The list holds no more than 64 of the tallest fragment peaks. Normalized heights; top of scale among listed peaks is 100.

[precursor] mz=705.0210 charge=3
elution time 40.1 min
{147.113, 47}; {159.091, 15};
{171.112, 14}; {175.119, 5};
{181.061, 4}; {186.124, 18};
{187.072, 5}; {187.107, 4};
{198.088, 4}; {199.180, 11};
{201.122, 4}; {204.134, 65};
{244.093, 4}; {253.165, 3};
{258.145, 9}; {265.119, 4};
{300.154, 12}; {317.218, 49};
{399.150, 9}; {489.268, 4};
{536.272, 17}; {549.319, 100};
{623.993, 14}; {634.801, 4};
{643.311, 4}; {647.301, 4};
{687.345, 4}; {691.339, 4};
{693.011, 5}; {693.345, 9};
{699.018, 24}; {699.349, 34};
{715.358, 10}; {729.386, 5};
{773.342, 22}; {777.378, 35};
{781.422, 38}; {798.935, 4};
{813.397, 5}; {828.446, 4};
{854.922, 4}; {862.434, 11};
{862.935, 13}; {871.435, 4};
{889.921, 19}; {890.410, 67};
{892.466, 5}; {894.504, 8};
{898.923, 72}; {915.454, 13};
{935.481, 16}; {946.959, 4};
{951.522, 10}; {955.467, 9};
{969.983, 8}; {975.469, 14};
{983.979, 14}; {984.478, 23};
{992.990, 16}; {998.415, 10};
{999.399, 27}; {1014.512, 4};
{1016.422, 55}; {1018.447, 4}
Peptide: QDSGEVREDLRLPEGDLGK
Assignment confidence: near certain
Competing matches: nothing close
Modified residues: none
Monoisotopic mass: 2112.0447 Da
Error: -1.7 ppm
Explained intensity: 72%
Backbone bonds with an ion: 10 of 18
Protein's organism: Homo sapiens
Residues whose order the peaks leave open: S3-E5, V6-D9, L10-R11, P13-E14, G15-D16
Identified fragments:
147.113: y_1+
204.134: y_2+
317.218: y_3+
489.268: y_5+
715.358: y_7+
828.446: y_8+
549.319: y_10++
798.935: y_14++
935.481: y_17++
623.993: y_17+++
992.990: y_18++
244.093: b_2+
1016.422: b_9+
643.311: b_11++
898.923: b_16++
955.467: b_17++
983.979: b_18++
186.124: y_2-H2O+
187.107: y_2-NH3+
984.478: y_18-NH3++
998.415: b_9-H2O+
999.399: b_9-NH3+
634.801: b_11-NH3++
691.339: b_12-NH3++
889.921: b_16-H2O++
890.410: b_16-NH3++
946.959: b_17-NH3++
975.469: b_18-NH3++
699.018: prec-H2O+++
699.349: prec-NH3+++
171.112: int. LG
187.072: int. GE
399.150: int. PEGD

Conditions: Organism: Homo sapiens. Conditions of this sample: clinical group: rheumatoid arthritis; material: CD14+ monocytes; treatment: tocilizumab; time: 4 months; method: LC-MS/MS Q Exactive. Precursor fragmentation: HCD.